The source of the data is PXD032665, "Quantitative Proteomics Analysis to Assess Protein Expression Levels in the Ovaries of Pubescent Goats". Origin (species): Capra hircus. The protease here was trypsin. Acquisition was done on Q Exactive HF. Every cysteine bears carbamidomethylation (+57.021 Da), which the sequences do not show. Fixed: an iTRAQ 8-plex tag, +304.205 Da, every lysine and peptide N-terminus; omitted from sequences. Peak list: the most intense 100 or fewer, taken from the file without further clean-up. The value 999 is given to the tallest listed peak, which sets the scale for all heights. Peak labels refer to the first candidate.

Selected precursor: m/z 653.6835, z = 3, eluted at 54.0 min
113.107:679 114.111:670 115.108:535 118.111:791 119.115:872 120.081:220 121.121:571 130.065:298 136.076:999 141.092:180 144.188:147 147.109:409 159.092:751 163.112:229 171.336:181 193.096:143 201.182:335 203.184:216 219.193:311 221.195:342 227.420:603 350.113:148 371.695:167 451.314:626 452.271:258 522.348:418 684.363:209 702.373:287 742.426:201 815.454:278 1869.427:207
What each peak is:
451.31,y1
522.35,y2
742.43,y4
452.27,b1
702.37,b3
815.45,b4
684.36,b3-18
136.08,immonium Y
159.09,immonium W
113.11,reporter ion
114.11,reporter ion
115.11,reporter ion
118.11,reporter ion
119.12,reporter ion
121.12,reporter ion
Suggested sequence: FYSLWDTGYAK
Probability correct: 0.99
Close rivals: none in contention
Formula: C80[13C]14H135N19[15N]2O24
Theoretical neutral mass: 1958.0399 Da
Mass error: -5.7 ppm
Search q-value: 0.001
Observed mass: 1958.029 Da